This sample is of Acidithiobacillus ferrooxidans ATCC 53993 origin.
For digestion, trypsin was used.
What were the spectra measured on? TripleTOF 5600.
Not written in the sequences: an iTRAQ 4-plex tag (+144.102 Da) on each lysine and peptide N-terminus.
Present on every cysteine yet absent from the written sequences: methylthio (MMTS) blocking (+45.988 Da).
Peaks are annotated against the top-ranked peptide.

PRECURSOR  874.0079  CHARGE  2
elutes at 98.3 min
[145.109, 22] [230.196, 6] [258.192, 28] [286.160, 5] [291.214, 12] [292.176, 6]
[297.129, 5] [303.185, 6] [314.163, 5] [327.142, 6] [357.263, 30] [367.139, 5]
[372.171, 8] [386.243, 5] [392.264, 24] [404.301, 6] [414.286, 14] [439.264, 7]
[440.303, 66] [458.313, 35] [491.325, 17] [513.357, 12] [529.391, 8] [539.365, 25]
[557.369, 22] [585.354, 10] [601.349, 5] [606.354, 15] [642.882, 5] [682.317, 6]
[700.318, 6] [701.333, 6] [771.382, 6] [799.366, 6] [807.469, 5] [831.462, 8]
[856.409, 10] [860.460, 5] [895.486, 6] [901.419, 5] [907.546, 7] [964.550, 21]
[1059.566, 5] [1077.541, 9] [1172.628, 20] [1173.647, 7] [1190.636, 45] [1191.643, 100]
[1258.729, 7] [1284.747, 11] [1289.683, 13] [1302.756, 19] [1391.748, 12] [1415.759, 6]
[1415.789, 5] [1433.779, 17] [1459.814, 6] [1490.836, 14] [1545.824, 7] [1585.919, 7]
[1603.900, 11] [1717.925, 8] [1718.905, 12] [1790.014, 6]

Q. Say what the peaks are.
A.
- 291.214: y1+ +K
- 392.264: y2+ +T
- 491.325: y3+ +V
- 606.354: y4+ +D
- 964.550: y8+
- 1190.636: y10+ +PE
- 1289.683: y11+ +V
- 258.192: b1+ +L
- 357.263: b2+ +V
- 458.313: b3+ +T
- 557.369: b4+ +V
- 1172.628: y10-H2O+
- 440.303: b3-H2O+
- 539.365: b4-H2O+
- 230.196: a1+
- 145.109: whole tag

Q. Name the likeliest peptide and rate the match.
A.
  LVTVPEGTSLDVTK	0.99

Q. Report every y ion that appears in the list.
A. y1, y2, y3, y4, y8, y10 and y11.

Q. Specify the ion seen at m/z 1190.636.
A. The peak at m/z 1190.636 is assigned to y10+, which represents the last 10 residues (PEGTSLDVTK), charge 1+.

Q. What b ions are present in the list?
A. b1, b2, b3 and b4.